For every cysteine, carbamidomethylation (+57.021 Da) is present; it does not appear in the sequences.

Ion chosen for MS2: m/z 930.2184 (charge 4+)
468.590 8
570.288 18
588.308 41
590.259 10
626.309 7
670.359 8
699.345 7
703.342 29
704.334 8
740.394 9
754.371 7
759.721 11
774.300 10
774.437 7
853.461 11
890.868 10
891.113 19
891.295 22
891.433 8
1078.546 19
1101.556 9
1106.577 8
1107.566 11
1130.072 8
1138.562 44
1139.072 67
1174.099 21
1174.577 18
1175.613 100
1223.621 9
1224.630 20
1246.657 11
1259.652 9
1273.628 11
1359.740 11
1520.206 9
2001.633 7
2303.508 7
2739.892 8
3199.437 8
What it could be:
#1 GADFQALPVGSSAAVAPLGLQLM(+15.99)CTAPPGAVQGHWAR, probability 0.90
Mods: oxidation on M23 | Precursor error: -3.0 ppm | Explained intensity: 57% | From protein: Thrombomodulin (THBD, P07204) | Protein positions: 201-237 | Residues the ladder does not order: G1-A6, P8-A14, P17-T25, P28-V31, G33-R37
Ion assignments: y11^2+ at 588.31, b6 at 590.26, y5 at 626.31, b7 at 703.34, y6 at 754.37, y10 at 1078.55, y21-CH4SO^2+ at 1106.58, y21-NH3^2+ at 1130.07, y21^2+ at 1138.56, y21^2+ iso1 at 1139.07, y22^2+ at 1174.10, y11 at 1175.61, y23^2+ at 1223.62, y12 at 1246.66

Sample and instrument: Sample origin: Homo sapiens. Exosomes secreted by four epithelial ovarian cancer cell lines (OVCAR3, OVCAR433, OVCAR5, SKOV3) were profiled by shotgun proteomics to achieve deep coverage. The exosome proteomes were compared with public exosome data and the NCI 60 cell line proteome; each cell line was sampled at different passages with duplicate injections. Experimental condition: strain: OVCAR5; material: exosomes from cell culture; health: epithelial ovarian cancer; method: Q Exactive LC-MS/MS. Protease: trypsin. Fragmentation was done with HCD.